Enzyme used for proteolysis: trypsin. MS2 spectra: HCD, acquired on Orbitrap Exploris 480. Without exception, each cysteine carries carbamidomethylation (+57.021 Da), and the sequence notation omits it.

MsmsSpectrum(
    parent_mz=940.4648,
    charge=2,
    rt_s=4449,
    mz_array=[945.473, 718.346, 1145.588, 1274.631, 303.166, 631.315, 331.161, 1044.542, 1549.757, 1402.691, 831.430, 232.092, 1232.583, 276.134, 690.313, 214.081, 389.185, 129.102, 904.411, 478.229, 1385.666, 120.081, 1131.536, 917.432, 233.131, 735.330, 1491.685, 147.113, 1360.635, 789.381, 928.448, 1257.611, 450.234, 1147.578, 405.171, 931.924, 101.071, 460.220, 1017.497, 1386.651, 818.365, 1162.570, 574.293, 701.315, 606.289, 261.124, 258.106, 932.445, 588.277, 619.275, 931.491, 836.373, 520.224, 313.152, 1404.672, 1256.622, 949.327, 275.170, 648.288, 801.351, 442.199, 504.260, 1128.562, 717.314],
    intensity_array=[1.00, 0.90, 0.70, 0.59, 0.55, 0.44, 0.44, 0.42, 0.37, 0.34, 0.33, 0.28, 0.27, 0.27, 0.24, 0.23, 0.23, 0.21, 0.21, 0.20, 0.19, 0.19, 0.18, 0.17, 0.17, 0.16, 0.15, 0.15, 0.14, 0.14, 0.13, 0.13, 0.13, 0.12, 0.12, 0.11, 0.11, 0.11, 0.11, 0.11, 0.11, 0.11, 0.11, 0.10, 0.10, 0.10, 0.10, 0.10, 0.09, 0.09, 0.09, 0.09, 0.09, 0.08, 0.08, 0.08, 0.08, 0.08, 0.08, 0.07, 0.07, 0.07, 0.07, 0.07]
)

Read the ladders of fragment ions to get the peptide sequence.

Charge 2+ and m/z 940.4648 put the neutral mass of the precursor at 1878.915 Da.

y ions: C-terminus first, starting mass water plus a proton (19.018):
y1 147.113: +128.095 = K
y2 275.170: +128.057 = Q
y(n) 574.293: +299.123 = an unread stretch
y(n) 631.315: +57.022 = G
y(n) 718.346: +87.031 = S
y(n) 831.430: +113.084 = L/I
y(n) 945.473: +114.043 = N
y(n) 1044.542: +99.069 = V
y(n) 1145.588: +101.046 = T
y(n) 1274.631: +129.043 = E
y(n) 1402.691: +128.060 = Q
y(n) 1549.757: +147.066 = F
Step from the final y ion to the whole peptide (MH+): 330.17 = an unread stretch

b fragments, read from the N-terminus, starting with one proton (1.007):
b(n) 232.092: +231.085 = tentatively A + C(+57.02), order unknown
b(n) 331.161: +99.069 = V
b(n) 478.229: +147.068 = F
b(n) 606.289: +128.060 = Q
b(n) 735.330: +129.041 = E
b(n) 836.373: +101.043 = T
b(n) 1162.570: +326.197 = an unread stretch

These singly charged ions give only part of the sequence: [231.085]VFQETVNLSG[299.123]QK. Read L as L or I.

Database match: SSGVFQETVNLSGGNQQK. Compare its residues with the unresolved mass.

SSG accounts for the 231.085 gap (calc. 231.086).
GNQ accounts for the 299.123 gap (calc. 299.123).
Its calculated mass is 1878.907 Da, and the precursor gives 1878.915.

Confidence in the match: 99%
Assigned peaks: y1 +K at 147.113 | y2 +Q at 275.170 | y5 +GNQ at 574.293 | y6 +G at 631.315 | y7 +S at 718.346 | y8 +L at 831.430 | y9 +N at 945.473 | y10 +V at 1044.542 | y11 +T at 1145.588 | y12 +E at 1274.631 | y13 +Q at 1402.691 | y14 +F at 1549.757 | b3 +SSG at 232.092 | b4 +V at 331.161 | b5 +F at 478.229 | b6 +Q at 606.289 | b7 +E at 735.330 | b8 +T at 836.373 | b11 +VNL at 1162.570 | y1-18 at 129.102 | y7-17 at 701.315 | y9-17 at 928.448 | y11-17 at 1128.562 | y12-18 at 1256.622 | y12-17 at 1257.611 | y13-17 at 1385.666 | b3-18 at 214.081 | b4-18 at 313.152 | b5-18 at 460.220 | b6-18 at 588.277 | b7-18 at 717.314 | b8-18 at 818.365 | b9-18 at 917.432 | b12-17 at 1232.583 | a4 at 303.166 | a5 at 450.234 | int. QE at 258.106 | int. FQ at 276.134 | immonium Q at 101.071 | immonium F at 120.081
Further peaks fit a co-eluting peptide: M[+15.9949]IQMQTNLDVADNSGAR, 2+, precursor 940.43. Ions: b2 at 261.124 | b3 at 389.185 | b4 at 520.224 | y6 at 619.275 | b5 at 648.288 | y7 at 690.313 | y8 at 789.381 | y9 at 904.411 | y10 at 1017.497 | y11 at 1131.536 | y13 at 1360.635 | y14 at 1491.685